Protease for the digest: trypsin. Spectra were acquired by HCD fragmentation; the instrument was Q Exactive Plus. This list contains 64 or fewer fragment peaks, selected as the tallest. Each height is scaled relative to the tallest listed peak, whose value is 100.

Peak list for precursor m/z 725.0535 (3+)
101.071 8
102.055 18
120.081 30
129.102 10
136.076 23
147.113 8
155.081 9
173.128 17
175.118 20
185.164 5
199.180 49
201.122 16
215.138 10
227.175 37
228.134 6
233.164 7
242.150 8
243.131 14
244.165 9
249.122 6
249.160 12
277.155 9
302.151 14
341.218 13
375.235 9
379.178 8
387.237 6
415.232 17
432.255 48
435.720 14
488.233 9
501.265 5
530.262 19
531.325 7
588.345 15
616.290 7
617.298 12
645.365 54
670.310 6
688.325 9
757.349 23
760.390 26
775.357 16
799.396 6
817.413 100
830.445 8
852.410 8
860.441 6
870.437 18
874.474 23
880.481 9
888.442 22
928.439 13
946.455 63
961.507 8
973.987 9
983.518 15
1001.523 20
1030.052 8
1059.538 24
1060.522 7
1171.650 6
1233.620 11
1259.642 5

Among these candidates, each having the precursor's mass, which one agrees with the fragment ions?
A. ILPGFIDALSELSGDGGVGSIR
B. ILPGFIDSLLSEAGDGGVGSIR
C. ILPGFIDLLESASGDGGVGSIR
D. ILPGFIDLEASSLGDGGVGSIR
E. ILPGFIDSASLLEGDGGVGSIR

ILPGFIDSASLLEGDGGVGSIR (E).

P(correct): 99%
Identified fragments: 175.118 (y1), 375.235 (y3), 432.255 (y4), 531.325 (y5), 588.345 (y6), 645.365 (y7), 760.390 (y8), 817.413 (y9), 946.455 (y10), 1059.538 (y11), 1259.642 (y13), 973.987 (y20(2+)), 227.175 (b2), 1001.523 (b10), 415.232 (y4-NH3), 799.396 (y9-H2O), 928.439 (y10-H2O), 888.442 (y18-NH3(2+)), 983.518 (b10-H2O), 199.180 (a2), 155.081 (int. PG), 173.128 (int. SL-CO), 201.122 (int. SL), 215.138 (int. LE-CO), 243.131 (int. LE), 302.151 (int. PGF), 530.262 (int. PGFID), 102.055 (Imm-E), 120.081 (Imm-F)